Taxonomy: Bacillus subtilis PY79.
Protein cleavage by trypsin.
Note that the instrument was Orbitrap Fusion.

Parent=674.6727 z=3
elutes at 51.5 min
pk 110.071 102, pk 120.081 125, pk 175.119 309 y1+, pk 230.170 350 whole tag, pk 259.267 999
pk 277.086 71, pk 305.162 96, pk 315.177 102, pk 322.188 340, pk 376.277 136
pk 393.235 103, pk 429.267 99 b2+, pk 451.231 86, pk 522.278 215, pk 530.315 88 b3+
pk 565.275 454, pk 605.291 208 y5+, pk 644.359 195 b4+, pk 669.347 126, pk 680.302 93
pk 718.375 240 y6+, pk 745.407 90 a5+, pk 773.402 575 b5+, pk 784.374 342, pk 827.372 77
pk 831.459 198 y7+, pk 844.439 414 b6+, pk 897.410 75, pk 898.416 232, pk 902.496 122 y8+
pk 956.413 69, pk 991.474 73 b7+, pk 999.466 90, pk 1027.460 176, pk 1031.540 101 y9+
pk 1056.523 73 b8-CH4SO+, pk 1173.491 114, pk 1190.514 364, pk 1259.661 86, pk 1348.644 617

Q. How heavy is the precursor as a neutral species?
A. Evaluating 3 × (m/z − 1.00728) gives 2020.996 Da.

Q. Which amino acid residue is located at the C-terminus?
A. The residue is arginine (R).

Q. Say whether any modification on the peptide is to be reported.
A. Yes, modified as follows: a TMT 6/10/11-plex tag on the N-terminus and oxidation on M7.

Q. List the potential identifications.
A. {"(+229.16)-AQTNEAM(+15.99)EALIAETER": "99%"}

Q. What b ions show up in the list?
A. b2, b3, b4, b5, b6 and b7.